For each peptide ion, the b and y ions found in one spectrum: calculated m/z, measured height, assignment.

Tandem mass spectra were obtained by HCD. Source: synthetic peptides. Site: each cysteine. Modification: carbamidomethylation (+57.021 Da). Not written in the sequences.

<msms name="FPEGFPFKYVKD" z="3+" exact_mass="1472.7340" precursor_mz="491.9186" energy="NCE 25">
<data>
  <Peak mz="134.045" RelativeIntensity="62" ann="y1"/>
  <Peak mz="245.128" RelativeIntensity="88" ann="b2"/>
  <Peak mz="262.140" RelativeIntensity="104" ann="y2"/>
  <Peak mz="262.639" RelativeIntensity="10" ann="y4^2"/>
  <Peak mz="326.687" RelativeIntensity="24" ann="y5^2"/>
  <Peak mz="361.208" RelativeIntensity="28" ann="y3"/>
  <Peak mz="374.171" RelativeIntensity="24" ann="b3"/>
  <Peak mz="431.193" RelativeIntensity="101" ann="b4"/>
  <Peak mz="448.747" RelativeIntensity="112" ann="y7^2"/>
  <Peak mz="475.742" RelativeIntensity="6" ann="b8^2"/>
  <Peak mz="522.282" RelativeIntensity="17" ann="y8^2"/>
  <Peak mz="524.271" RelativeIntensity="105" ann="y4"/>
  <Peak mz="550.792" RelativeIntensity="108" ann="y9^2"/>
  <Peak mz="557.274" RelativeIntensity="19" ann="b9^2"/>
  <Peak mz="578.261" RelativeIntensity="74" ann="b5"/>
  <Peak mz="606.808" RelativeIntensity="104" ann="b10^2"/>
  <Peak mz="615.314" RelativeIntensity="401" ann="y10^2"/>
  <Peak mz="652.366" RelativeIntensity="69" ann="y5"/>
  <Peak mz="663.840" RelativeIntensity="999" ann="y11^2"/>
  <Peak mz="670.856" RelativeIntensity="24" ann="b11^2"/>
  <Peak mz="675.314" RelativeIntensity="41" ann="b6"/>
  <Peak mz="799.435" RelativeIntensity="26" ann="y6"/>
  <Peak mz="822.382" RelativeIntensity="29" ann="b7"/>
  <Peak mz="896.488" RelativeIntensity="132" ann="y7"/>
  <Peak mz="950.477" RelativeIntensity="18" ann="b8"/>
  <Peak mz="1043.556" RelativeIntensity="7" ann="y8"/>
  <Peak mz="1100.578" RelativeIntensity="31" ann="y9"/>
  <Peak mz="1212.609" RelativeIntensity="14" ann="b10"/>
  <Peak mz="1229.620" RelativeIntensity="12" ann="y10"/>
</data>
</msms>

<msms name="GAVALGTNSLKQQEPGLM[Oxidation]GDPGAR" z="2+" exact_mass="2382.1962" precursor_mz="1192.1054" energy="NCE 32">
<data>
  <Peak mz="175.119" RelativeIntensity="41" ann="y1"/>
  <Peak mz="228.134" RelativeIntensity="58" ann="b3"/>
  <Peak mz="246.156" RelativeIntensity="4" ann="y2"/>
  <Peak mz="299.171" RelativeIntensity="76" ann="b4"/>
  <Peak mz="303.178" RelativeIntensity="5" ann="y3"/>
  <Peak mz="400.230" RelativeIntensity="999" ann="y4"/>
  <Peak mz="412.255" RelativeIntensity="22" ann="b5"/>
  <Peak mz="469.277" RelativeIntensity="8" ann="b6"/>
  <Peak mz="515.257" RelativeIntensity="7" ann="y5"/>
  <Peak mz="570.325" RelativeIntensity="9" ann="b7"/>
  <Peak mz="572.279" RelativeIntensity="26" ann="y6"/>
  <Peak mz="684.367" RelativeIntensity="7" ann="b8"/>
  <Peak mz="719.314" RelativeIntensity="15" ann="y7"/>
  <Peak mz="771.400" RelativeIntensity="15" ann="b9"/>
  <Peak mz="850.425" RelativeIntensity="9" ann="y16^2"/>
  <Peak mz="884.484" RelativeIntensity="13" ann="b10"/>
  <Peak mz="889.420" RelativeIntensity="8" ann="y9"/>
  <Peak mz="906.470" RelativeIntensity="20" ann="b18^2"/>
  <Peak mz="907.447" RelativeIntensity="5" ann="y17^2"/>
  <Peak mz="957.971" RelativeIntensity="3" ann="y18^2"/>
  <Peak mz="986.472" RelativeIntensity="156" ann="y10"/>
  <Peak mz="986.481" RelativeIntensity="156" ann="y19^2"/>
  <Peak mz="1012.579" RelativeIntensity="12" ann="b11"/>
  <Peak mz="1043.023" RelativeIntensity="15" ann="y20^2"/>
  <Peak mz="1078.542" RelativeIntensity="11" ann="y21^2"/>
  <Peak mz="1115.515" RelativeIntensity="32" ann="y11"/>
  <Peak mz="1128.076" RelativeIntensity="4" ann="y22^2"/>
  <Peak mz="1140.637" RelativeIntensity="36" ann="b12"/>
  <Peak mz="1243.574" RelativeIntensity="28" ann="y12"/>
  <Peak mz="1268.696" RelativeIntensity="23" ann="b13"/>
  <Peak mz="1371.632" RelativeIntensity="31" ann="y13"/>
  <Peak mz="1397.738" RelativeIntensity="62" ann="b14"/>
  <Peak mz="1499.727" RelativeIntensity="24" ann="y14"/>
  <Peak mz="1612.811" RelativeIntensity="8" ann="y15"/>
  <Peak mz="1664.897" RelativeIntensity="7" ann="b17"/>
  <Peak mz="1699.843" RelativeIntensity="9" ann="y16"/>
  <Peak mz="1811.932" RelativeIntensity="3" ann="b18"/>
  <Peak mz="1813.886" RelativeIntensity="4" ann="y17"/>
  <Peak mz="1914.934" RelativeIntensity="4" ann="y18"/>
  <Peak mz="1971.955" RelativeIntensity="6" ann="y19"/>
  <Peak mz="1983.980" RelativeIntensity="38" ann="b20"/>
</data>
</msms>

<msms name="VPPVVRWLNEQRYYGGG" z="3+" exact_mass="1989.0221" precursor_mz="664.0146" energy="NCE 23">
<data>
  <Peak mz="197.128" RelativeIntensity="171" ann="b2"/>
  <Peak mz="294.181" RelativeIntensity="5" ann="b3"/>
  <Peak mz="393.250" RelativeIntensity="5" ann="b4"/>
  <Peak mz="749.863" RelativeIntensity="9" ann="y12^2"/>
  <Peak mz="799.397" RelativeIntensity="12" ann="y13^2"/>
  <Peak mz="800.369" RelativeIntensity="10" ann="y7"/>
  <Peak mz="848.931" RelativeIntensity="21" ann="y14^2"/>
  <Peak mz="897.458" RelativeIntensity="999" ann="y15^2"/>
  <Peak mz="900.981" RelativeIntensity="11" ann="b14^2"/>
  <Peak mz="945.984" RelativeIntensity="48" ann="y16^2"/>
</data>
</msms>

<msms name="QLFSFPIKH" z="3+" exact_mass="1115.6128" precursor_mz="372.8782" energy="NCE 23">
<data>
  <Peak mz="156.077" RelativeIntensity="479" ann="y1"/>
  <Peak mz="242.150" RelativeIntensity="46" ann="b2"/>
  <Peak mz="247.658" RelativeIntensity="607" ann="y4^2"/>
  <Peak mz="284.172" RelativeIntensity="110" ann="y2"/>
  <Peak mz="321.192" RelativeIntensity="136" ann="y5^2"/>
  <Peak mz="364.708" RelativeIntensity="442" ann="y6^2"/>
  <Peak mz="389.218" RelativeIntensity="23" ann="b3"/>
  <Peak mz="397.256" RelativeIntensity="90" ann="y3"/>
  <Peak mz="438.242" RelativeIntensity="892" ann="y7^2"/>
  <Peak mz="476.250" RelativeIntensity="53" ann="b4"/>
  <Peak mz="481.279" RelativeIntensity="24" ann="b8^2"/>
  <Peak mz="494.309" RelativeIntensity="999" ann="y4"/>
  <Peak mz="494.784" RelativeIntensity="59" ann="y8^2"/>
  <Peak mz="641.377" RelativeIntensity="130" ann="y5"/>
  <Peak mz="728.409" RelativeIntensity="127" ann="y6"/>
</data>
</msms>

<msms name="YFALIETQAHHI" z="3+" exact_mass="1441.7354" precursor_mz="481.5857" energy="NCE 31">
<data>
  <Peak mz="132.102" RelativeIntensity="291" ann="y1"/>
  <Peak mz="136.078" RelativeIntensity="999" ann="immonium Y"/>
  <Peak mz="269.161" RelativeIntensity="157" ann="y2"/>
  <Peak mz="311.139" RelativeIntensity="171" ann="b2"/>
  <Peak mz="353.685" RelativeIntensity="34" ann="y6^2"/>
  <Peak mz="382.176" RelativeIntensity="154" ann="b3"/>
  <Peak mz="406.220" RelativeIntensity="93" ann="y3"/>
  <Peak mz="474.749" RelativeIntensity="188" ann="y8^2"/>
  <Peak mz="477.257" RelativeIntensity="143" ann="y4"/>
  <Peak mz="495.260" RelativeIntensity="42" ann="b4"/>
  <Peak mz="531.291" RelativeIntensity="80" ann="y9^2"/>
  <Peak mz="566.809" RelativeIntensity="103" ann="y10^2"/>
  <Peak mz="605.315" RelativeIntensity="66" ann="y5"/>
  <Peak mz="608.344" RelativeIntensity="43" ann="b5"/>
  <Peak mz="640.343" RelativeIntensity="66" ann="y11^2"/>
  <Peak mz="706.363" RelativeIntensity="285" ann="y6"/>
  <Peak mz="835.406" RelativeIntensity="326" ann="y7"/>
  <Peak mz="948.490" RelativeIntensity="173" ann="y8"/>
</data>
</msms>

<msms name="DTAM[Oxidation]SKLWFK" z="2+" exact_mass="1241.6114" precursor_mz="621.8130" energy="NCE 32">
<data>
  <Peak mz="147.113" RelativeIntensity="898" ann="y1"/>
  <Peak mz="217.082" RelativeIntensity="501" ann="b2"/>
  <Peak mz="288.119" RelativeIntensity="327" ann="b3"/>
  <Peak mz="294.181" RelativeIntensity="999" ann="y2"/>
  <Peak mz="404.739" RelativeIntensity="12" ann="y6^2"/>
  <Peak mz="435.154" RelativeIntensity="209" ann="b4"/>
  <Peak mz="475.226" RelativeIntensity="36" ann="b8^2"/>
  <Peak mz="478.257" RelativeIntensity="390" ann="y7^2"/>
  <Peak mz="480.261" RelativeIntensity="550" ann="y3"/>
  <Peak mz="513.776" RelativeIntensity="762" ann="y8^2"/>
  <Peak mz="522.186" RelativeIntensity="89" ann="b5"/>
  <Peak mz="548.760" RelativeIntensity="31" ann="b9^2"/>
  <Peak mz="564.299" RelativeIntensity="431" ann="y9^2"/>
  <Peak mz="593.345" RelativeIntensity="402" ann="y4"/>
  <Peak mz="650.281" RelativeIntensity="79" ann="b6"/>
  <Peak mz="721.440" RelativeIntensity="215" ann="y5"/>
  <Peak mz="763.365" RelativeIntensity="279" ann="b7"/>
  <Peak mz="808.472" RelativeIntensity="811" ann="y6"/>
  <Peak mz="949.445" RelativeIntensity="230" ann="b8"/>
  <Peak mz="955.507" RelativeIntensity="359" ann="y7"/>
  <Peak mz="1026.544" RelativeIntensity="288" ann="y8"/>
  <Peak mz="1096.513" RelativeIntensity="75" ann="b9"/>
</data>
</msms>

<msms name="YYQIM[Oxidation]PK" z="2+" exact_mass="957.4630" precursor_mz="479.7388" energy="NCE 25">
<data>
  <Peak mz="147.113" RelativeIntensity="7" ann="y1"/>
  <Peak mz="244.166" RelativeIntensity="127" ann="y2"/>
  <Peak mz="316.675" RelativeIntensity="26" ann="y5^2"/>
  <Peak mz="327.134" RelativeIntensity="219" ann="b2"/>
  <Peak mz="391.201" RelativeIntensity="119" ann="y3"/>
  <Peak mz="398.207" RelativeIntensity="94" ann="y6^2"/>
  <Peak mz="455.193" RelativeIntensity="79" ann="b3"/>
  <Peak mz="504.285" RelativeIntensity="325" ann="y4"/>
  <Peak mz="632.344" RelativeIntensity="999" ann="y5"/>
  <Peak mz="715.312" RelativeIntensity="14" ann="b5"/>
  <Peak mz="795.407" RelativeIntensity="363" ann="y6"/>
</data>
</msms>

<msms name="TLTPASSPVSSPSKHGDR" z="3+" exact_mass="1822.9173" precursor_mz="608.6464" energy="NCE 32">
<data>
  <Peak mz="175.119" RelativeIntensity="109" ann="y1"/>
  <Peak mz="215.139" RelativeIntensity="550" ann="b2"/>
  <Peak mz="242.617" RelativeIntensity="18" ann="y4^2"/>
  <Peak mz="316.187" RelativeIntensity="157" ann="b3"/>
  <Peak mz="347.167" RelativeIntensity="44" ann="y3"/>
  <Peak mz="398.707" RelativeIntensity="58" ann="y7^2"/>
  <Peak mz="442.223" RelativeIntensity="28" ann="y8^2"/>
  <Peak mz="484.226" RelativeIntensity="106" ann="y4"/>
  <Peak mz="485.739" RelativeIntensity="38" ann="y9^2"/>
  <Peak mz="535.273" RelativeIntensity="13" ann="y10^2"/>
  <Peak mz="583.799" RelativeIntensity="333" ann="y11^2"/>
  <Peak mz="612.321" RelativeIntensity="26" ann="y5"/>
  <Peak mz="627.315" RelativeIntensity="163" ann="y12^2"/>
  <Peak mz="670.831" RelativeIntensity="369" ann="y13^2"/>
  <Peak mz="699.353" RelativeIntensity="23" ann="y6"/>
  <Peak mz="706.350" RelativeIntensity="308" ann="y14^2"/>
  <Peak mz="754.876" RelativeIntensity="999" ann="y15^2"/>
  <Peak mz="796.406" RelativeIntensity="204" ann="y7"/>
  <Peak mz="805.400" RelativeIntensity="292" ann="y16^2"/>
  <Peak mz="883.438" RelativeIntensity="70" ann="y8"/>
  <Peak mz="970.470" RelativeIntensity="135" ann="y9"/>
  <Peak mz="1069.538" RelativeIntensity="37" ann="y10"/>
  <Peak mz="1166.591" RelativeIntensity="209" ann="y11"/>
  <Peak mz="1253.623" RelativeIntensity="25" ann="y12"/>
  <Peak mz="1340.655" RelativeIntensity="36" ann="y13"/>
  <Peak mz="1411.692" RelativeIntensity="15" ann="y14"/>
</data>
</msms>

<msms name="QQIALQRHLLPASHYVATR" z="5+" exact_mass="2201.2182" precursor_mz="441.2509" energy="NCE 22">
<data>
  <Peak mz="175.119" RelativeIntensity="7" ann="y1"/>
  <Peak mz="257.124" RelativeIntensity="9" ann="b2"/>
  <Peak mz="276.167" RelativeIntensity="6" ann="y2"/>
  <Peak mz="305.171" RelativeIntensity="15" ann="y5^2"/>
  <Peak mz="325.854" RelativeIntensity="6" ann="b8^3"/>
  <Peak mz="334.510" RelativeIntensity="249" ann="y9^3"/>
  <Peak mz="347.204" RelativeIntensity="68" ann="y3"/>
  <Peak mz="363.549" RelativeIntensity="38" ann="b9^3"/>
  <Peak mz="370.208" RelativeIntensity="5" ann="b3"/>
  <Peak mz="372.205" RelativeIntensity="7" ann="y10^3"/>
  <Peak mz="373.701" RelativeIntensity="17" ann="y6^2"/>
  <Peak mz="401.244" RelativeIntensity="87" ann="b10^3"/>
  <Peak mz="417.217" RelativeIntensity="42" ann="y7^2"/>
  <Peak mz="441.246" RelativeIntensity="335" ann="b4"/>
  <Peak mz="446.272" RelativeIntensity="82" ann="y4"/>
  <Peak mz="452.735" RelativeIntensity="46" ann="y8^2"/>
  <Peak mz="488.278" RelativeIntensity="116" ann="b8^2"/>
  <Peak mz="501.262" RelativeIntensity="999" ann="y9^2"/>
  <Peak mz="507.620" RelativeIntensity="3" ann="y13^3"/>
  <Peak mz="531.971" RelativeIntensity="9" ann="b14^3"/>
  <Peak mz="544.820" RelativeIntensity="150" ann="b9^2"/>
  <Peak mz="550.306" RelativeIntensity="20" ann="y14^3"/>
  <Peak mz="557.804" RelativeIntensity="18" ann="y10^2"/>
  <Peak mz="588.001" RelativeIntensity="17" ann="y15^3"/>
  <Peak mz="601.362" RelativeIntensity="34" ann="b10^2"/>
  <Peak mz="609.336" RelativeIntensity="48" ann="y5"/>
  <Peak mz="611.680" RelativeIntensity="16" ann="y16^3"/>
  <Peak mz="614.346" RelativeIntensity="6" ann="y11^2"/>
  <Peak mz="649.374" RelativeIntensity="6" ann="y17^3"/>
  <Peak mz="746.394" RelativeIntensity="10" ann="y6"/>
  <Peak mz="833.426" RelativeIntensity="13" ann="y7"/>
  <Peak mz="904.464" RelativeIntensity="5" ann="y8"/>
  <Peak mz="975.548" RelativeIntensity="2" ann="b8"/>
</data>
</msms>

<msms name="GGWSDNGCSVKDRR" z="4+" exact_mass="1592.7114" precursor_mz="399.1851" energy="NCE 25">
<data>
  <Peak mz="115.050" RelativeIntensity="85" ann="b2"/>
  <Peak mz="166.114" RelativeIntensity="43" ann="y2^2"/>
  <Peak mz="175.119" RelativeIntensity="177" ann="y1"/>
  <Peak mz="301.130" RelativeIntensity="70" ann="b3"/>
  <Peak mz="307.496" RelativeIntensity="52" ann="y7^3"/>
  <Peak mz="326.503" RelativeIntensity="48" ann="y8^3"/>
  <Peak mz="331.220" RelativeIntensity="154" ann="y2"/>
  <Peak mz="337.209" RelativeIntensity="65" ann="y5^2"/>
  <Peak mz="364.517" RelativeIntensity="185" ann="y9^3"/>
  <Peak mz="380.725" RelativeIntensity="370" ann="y6^2"/>
  <Peak mz="431.870" RelativeIntensity="742" ann="y11^3"/>
  <Peak mz="460.740" RelativeIntensity="246" ann="y7^2"/>
  <Peak mz="489.251" RelativeIntensity="593" ann="y8^2"/>
  <Peak mz="546.272" RelativeIntensity="999" ann="y9^2"/>
  <Peak mz="603.786" RelativeIntensity="486" ann="y10^2"/>
  <Peak mz="647.302" RelativeIntensity="416" ann="y11^2"/>
</data>
</msms>

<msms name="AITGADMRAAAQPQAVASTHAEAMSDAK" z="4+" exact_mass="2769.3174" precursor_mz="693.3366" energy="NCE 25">
<data>
  <Peak mz="147.113" RelativeIntensity="54" ann="y1"/>
  <Peak mz="185.128" RelativeIntensity="280" ann="b2"/>
  <Peak mz="218.150" RelativeIntensity="167" ann="y2"/>
  <Peak mz="286.176" RelativeIntensity="56" ann="b3"/>
  <Peak mz="414.235" RelativeIntensity="18" ann="b5"/>
  <Peak mz="420.209" RelativeIntensity="31" ann="y4"/>
  <Peak mz="480.216" RelativeIntensity="19" ann="y9^2"/>
  <Peak mz="515.261" RelativeIntensity="37" ann="b11^2"/>
  <Peak mz="530.740" RelativeIntensity="16" ann="y10^2"/>
  <Peak mz="538.591" RelativeIntensity="339" ann="y16^3"/>
  <Peak mz="551.249" RelativeIntensity="24" ann="y5"/>
  <Peak mz="574.256" RelativeIntensity="35" ann="y11^2"/>
  <Peak mz="579.290" RelativeIntensity="16" ann="b12^2"/>
  <Peak mz="609.775" RelativeIntensity="60" ann="y12^2"/>
  <Peak mz="622.286" RelativeIntensity="46" ann="y6"/>
  <Peak mz="650.327" RelativeIntensity="21" ann="b20^3"/>
  <Peak mz="659.309" RelativeIntensity="61" ann="y13^2"/>
  <Peak mz="660.302" RelativeIntensity="45" ann="b7"/>
  <Peak mz="694.827" RelativeIntensity="123" ann="y14^2"/>
  <Peak mz="704.348" RelativeIntensity="17" ann="y21^3"/>
  <Peak mz="748.028" RelativeIntensity="135" ann="y22^3"/>
  <Peak mz="751.329" RelativeIntensity="47" ann="y7"/>
  <Peak mz="758.857" RelativeIntensity="36" ann="y15^2"/>
  <Peak mz="786.371" RelativeIntensity="79" ann="y23^3"/>
  <Peak mz="807.383" RelativeIntensity="608" ann="y16^2"/>
  <Peak mz="810.050" RelativeIntensity="58" ann="y24^3"/>
  <Peak mz="816.403" RelativeIntensity="48" ann="b8"/>
  <Peak mz="822.366" RelativeIntensity="91" ann="y8"/>
  <Peak mz="829.057" RelativeIntensity="321" ann="y25^3"/>
  <Peak mz="851.732" RelativeIntensity="40" ann="b26^3"/>
  <Peak mz="862.739" RelativeIntensity="999" ann="y26^3"/>
  <Peak mz="958.477" RelativeIntensity="25" ann="b10"/>
  <Peak mz="959.425" RelativeIntensity="55" ann="y9"/>
  <Peak mz="1029.515" RelativeIntensity="47" ann="b11"/>
  <Peak mz="1060.473" RelativeIntensity="39" ann="y10"/>
  <Peak mz="1147.505" RelativeIntensity="83" ann="y11"/>
  <Peak mz="1157.573" RelativeIntensity="113" ann="b12"/>
  <Peak mz="1218.542" RelativeIntensity="57" ann="y12"/>
  <Peak mz="1317.610" RelativeIntensity="32" ann="y13"/>
  <Peak mz="1388.647" RelativeIntensity="22" ann="y14"/>
</data>
</msms>